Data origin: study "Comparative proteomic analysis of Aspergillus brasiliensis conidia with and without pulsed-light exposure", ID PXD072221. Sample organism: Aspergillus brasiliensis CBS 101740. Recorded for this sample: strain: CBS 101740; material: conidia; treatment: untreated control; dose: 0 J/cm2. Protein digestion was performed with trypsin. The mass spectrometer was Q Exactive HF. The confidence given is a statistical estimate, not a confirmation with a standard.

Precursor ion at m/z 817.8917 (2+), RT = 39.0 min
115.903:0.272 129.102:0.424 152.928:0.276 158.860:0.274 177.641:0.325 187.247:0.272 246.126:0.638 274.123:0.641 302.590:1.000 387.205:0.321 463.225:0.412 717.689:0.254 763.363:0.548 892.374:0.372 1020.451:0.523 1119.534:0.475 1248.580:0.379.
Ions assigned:
- 463.225: y4
- 763.363: y8
- 1119.534: y11 +VQE
- 1248.580: y12 +E
- 274.123: b2 +C(+57.02)L
- 387.205: b3 +L
- 246.126: a2
Candidate sequences: {"C(+57.02)LLEVQESGGVSNSR": 0.90}
Mods: carbamidomethylation on C1
Molecular formula: C65H111N21O26S
Matched intensity: 46%
Bonds covered: 5 of 14
Protein: Uncharacterized protein (ASPBRDRAFT_180929, A0A1L9UGB3)
Precursor neutral mass: 1633.769 Da
Order taken from the database: C1-L2, V5-E7, S8-V11, S12-R15